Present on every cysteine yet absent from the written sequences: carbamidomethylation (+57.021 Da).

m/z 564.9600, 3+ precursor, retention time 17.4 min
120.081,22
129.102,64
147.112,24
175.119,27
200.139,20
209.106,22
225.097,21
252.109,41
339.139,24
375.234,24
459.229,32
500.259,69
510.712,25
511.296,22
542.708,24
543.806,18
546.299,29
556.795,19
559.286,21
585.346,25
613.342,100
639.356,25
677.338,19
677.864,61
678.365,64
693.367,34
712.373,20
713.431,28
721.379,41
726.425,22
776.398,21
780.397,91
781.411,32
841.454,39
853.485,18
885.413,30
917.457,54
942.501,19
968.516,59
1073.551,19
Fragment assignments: [(780.397, "y7"), (500.259, "y9-NH3²⁺"), (678.365, "y13²⁺ M+1"), (677.864, "y13²⁺"), (917.457, "y8"), (721.379, "y14²⁺"), (252.109, "b2"), (693.367, "y6"), (459.229, "y8²⁺"), (546.299, "y5"), (175.119, "y1"), (339.139, "b3"), (120.081, "imm(F)"), (225.097, "int. HS"), (776.398, "b8"), (559.286, "precursor-NH3³⁺"), (712.373, "y14-H2O²⁺"), (1073.551, "y10"), (677.338, "b7")]
Peptide call: [Carbamyl]-AHSPALGVHSFSGVQR
Est. probability: 99%
Modifications: carbamylation on the N-terminus
Chemical formula: C73H113N25O22
Monoisotopic mass: 1691.8492 Da
Intensity explained: 52%
Bond coverage: 9 of 15
Protein: Anaphase-promoting complex subunit 1 (ANAPC1, Q9H1A4)
Order not fixed by the main ion series: A1-H2, P4-L6, S12-Q15

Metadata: Sample origin: Homo sapiens. Experimental condition: run type: fraction series; strain: HEK293; material: cells; fraction: 18. Digestion protease: trypsin. Note that fragmentation was by HCD.